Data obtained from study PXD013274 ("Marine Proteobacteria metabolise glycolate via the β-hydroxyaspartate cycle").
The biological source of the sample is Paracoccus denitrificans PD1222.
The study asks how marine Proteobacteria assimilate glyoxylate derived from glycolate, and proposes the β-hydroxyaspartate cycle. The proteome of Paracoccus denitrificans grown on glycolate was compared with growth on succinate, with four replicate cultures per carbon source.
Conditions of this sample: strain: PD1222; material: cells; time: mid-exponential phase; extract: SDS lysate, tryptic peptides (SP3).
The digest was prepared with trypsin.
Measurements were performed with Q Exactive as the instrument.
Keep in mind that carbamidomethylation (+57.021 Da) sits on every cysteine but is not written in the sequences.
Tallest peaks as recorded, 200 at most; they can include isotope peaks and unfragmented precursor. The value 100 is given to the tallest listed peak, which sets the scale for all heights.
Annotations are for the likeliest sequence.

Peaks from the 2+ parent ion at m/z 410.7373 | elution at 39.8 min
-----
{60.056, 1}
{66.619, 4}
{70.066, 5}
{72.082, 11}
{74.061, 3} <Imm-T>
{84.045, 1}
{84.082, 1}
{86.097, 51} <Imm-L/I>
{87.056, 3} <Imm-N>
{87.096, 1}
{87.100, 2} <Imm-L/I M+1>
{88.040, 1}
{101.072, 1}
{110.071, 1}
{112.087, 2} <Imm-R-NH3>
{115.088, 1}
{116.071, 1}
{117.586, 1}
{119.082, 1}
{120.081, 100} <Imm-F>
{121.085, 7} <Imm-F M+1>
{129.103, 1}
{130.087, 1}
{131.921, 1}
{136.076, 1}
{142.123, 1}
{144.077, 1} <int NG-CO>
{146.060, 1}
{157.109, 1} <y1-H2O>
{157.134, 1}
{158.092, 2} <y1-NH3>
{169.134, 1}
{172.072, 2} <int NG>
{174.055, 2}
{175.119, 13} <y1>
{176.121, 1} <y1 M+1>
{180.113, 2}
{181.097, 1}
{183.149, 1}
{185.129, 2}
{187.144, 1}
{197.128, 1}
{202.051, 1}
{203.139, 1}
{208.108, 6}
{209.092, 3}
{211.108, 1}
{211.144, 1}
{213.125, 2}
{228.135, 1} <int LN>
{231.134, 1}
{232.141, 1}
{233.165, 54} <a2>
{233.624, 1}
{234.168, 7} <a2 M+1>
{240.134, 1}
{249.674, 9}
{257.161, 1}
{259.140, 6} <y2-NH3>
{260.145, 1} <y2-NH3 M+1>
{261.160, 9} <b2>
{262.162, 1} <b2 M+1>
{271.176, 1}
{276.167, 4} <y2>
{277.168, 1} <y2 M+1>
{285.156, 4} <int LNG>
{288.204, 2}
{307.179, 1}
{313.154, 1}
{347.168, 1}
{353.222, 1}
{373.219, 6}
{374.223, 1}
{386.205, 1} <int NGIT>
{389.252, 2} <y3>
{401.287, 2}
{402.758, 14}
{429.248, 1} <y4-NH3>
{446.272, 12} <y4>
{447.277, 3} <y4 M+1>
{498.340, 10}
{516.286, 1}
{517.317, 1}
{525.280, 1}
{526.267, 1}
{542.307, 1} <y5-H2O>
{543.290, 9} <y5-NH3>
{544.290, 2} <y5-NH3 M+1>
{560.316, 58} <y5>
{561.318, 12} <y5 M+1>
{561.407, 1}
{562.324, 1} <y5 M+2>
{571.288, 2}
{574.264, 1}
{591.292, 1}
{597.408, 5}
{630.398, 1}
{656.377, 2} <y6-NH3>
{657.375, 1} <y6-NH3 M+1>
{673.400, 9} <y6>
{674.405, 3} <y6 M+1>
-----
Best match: FLNGITR (99%)
Molecular formula: C37H61N11O10 | Calculated mass: 819.4603 Da | Precursor mass error: -0.3 ppm | Share of listed intensity explained: 77% | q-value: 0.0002 | Protein's organism: Paracoccus denitrificans | Neutral mass: 819.460 Da | Stretches of unproven order: none